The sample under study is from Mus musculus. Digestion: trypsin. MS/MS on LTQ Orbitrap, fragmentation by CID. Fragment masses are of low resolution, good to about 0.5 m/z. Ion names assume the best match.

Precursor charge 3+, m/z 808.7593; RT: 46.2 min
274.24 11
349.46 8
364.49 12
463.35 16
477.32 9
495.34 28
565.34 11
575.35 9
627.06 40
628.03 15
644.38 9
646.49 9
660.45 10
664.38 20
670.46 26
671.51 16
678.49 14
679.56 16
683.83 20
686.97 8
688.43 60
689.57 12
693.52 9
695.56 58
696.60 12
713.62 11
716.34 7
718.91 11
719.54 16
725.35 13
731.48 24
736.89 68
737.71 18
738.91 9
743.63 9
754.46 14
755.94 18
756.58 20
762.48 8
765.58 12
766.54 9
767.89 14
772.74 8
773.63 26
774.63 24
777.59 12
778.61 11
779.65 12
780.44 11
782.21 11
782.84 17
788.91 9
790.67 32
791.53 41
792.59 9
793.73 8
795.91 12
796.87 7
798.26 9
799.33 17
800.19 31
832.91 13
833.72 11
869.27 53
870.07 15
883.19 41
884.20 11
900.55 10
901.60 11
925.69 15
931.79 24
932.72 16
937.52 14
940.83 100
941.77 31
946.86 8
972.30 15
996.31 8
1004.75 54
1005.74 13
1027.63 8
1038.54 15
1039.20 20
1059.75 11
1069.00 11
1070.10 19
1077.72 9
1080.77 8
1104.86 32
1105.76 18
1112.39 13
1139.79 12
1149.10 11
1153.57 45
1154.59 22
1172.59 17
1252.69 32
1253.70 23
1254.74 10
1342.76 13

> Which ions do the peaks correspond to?
575.35 -> y5, 688.43 -> y6 +L, 900.55 -> y8 +PD, 1252.69 -> y11 +PVR, 627.06 -> y11^2+, 718.91 -> y13^2+ +AL, 883.19 -> y16^2+ +TVQ, 940.83 -> y17^2+ +D, 1004.75 -> y18^2+ +K, 1069.00 -> y19^2+ +E, 1104.86 -> y20^2+ +A, 736.89 -> y20^3+, 1172.59 -> b11, 869.27 -> b16^2+, 925.69 -> b17^2+ +L, 1139.79 -> b21^2+, 1038.54 -> b19^2+ or y9-H2O, 689.57 -> y6 isotope, 1253.70 -> y11 isotope

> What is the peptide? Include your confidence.
SEAEKDTVQALPVRPDLPETTK
Certainty: secure

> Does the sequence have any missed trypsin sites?
1 missed: after K5.